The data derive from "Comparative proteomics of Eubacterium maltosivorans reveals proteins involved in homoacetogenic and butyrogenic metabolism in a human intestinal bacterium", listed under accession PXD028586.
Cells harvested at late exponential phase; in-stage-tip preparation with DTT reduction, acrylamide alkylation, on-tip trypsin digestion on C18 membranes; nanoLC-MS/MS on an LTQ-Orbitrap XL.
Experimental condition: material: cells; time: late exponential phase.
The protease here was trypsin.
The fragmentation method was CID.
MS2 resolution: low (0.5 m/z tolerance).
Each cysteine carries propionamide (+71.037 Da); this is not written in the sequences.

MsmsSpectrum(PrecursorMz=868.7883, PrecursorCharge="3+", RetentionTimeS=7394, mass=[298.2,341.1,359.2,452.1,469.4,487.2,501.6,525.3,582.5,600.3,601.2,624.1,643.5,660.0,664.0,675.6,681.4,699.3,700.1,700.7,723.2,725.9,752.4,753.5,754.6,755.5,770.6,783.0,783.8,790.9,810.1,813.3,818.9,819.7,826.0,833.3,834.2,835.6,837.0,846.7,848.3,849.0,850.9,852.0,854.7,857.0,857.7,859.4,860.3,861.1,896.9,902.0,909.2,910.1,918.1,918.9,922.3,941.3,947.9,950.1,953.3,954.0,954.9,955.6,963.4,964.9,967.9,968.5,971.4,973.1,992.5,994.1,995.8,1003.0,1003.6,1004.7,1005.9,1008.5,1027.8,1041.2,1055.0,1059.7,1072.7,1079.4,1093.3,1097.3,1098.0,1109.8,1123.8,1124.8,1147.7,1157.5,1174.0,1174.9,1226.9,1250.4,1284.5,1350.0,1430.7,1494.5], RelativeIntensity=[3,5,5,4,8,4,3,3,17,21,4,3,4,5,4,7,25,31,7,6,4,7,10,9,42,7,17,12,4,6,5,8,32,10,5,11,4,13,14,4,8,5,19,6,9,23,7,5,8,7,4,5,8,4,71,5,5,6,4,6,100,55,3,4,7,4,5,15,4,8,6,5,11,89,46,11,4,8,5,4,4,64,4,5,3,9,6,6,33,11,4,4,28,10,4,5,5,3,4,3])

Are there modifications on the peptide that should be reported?
Reportable modification: yes; oxidation on M23.

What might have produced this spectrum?
GSLTQLVAVVEGTVTADQVNEAM(+15.99)KK
ID confidence: high

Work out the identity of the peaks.
835.6: y7, 963.4: y8, 1250.4: y11, 725.9: y13²⁺, 754.6: y14²⁺, 818.9: y15²⁺, 918.1: y17²⁺, 953.3: y18²⁺, 1003.0: y19²⁺, 1059.7: y20²⁺, 1123.8: y21²⁺, 1174.0: y22²⁺, 783.0: y22³⁺, 359.2: b4, 487.2: b5, 600.3: b6, 699.3: b7, 770.6: b8, 968.5: b10, 341.1: b4-H2O, 681.4: b7-H2O, 752.4: b8-H2O, 601.2: b6 iso1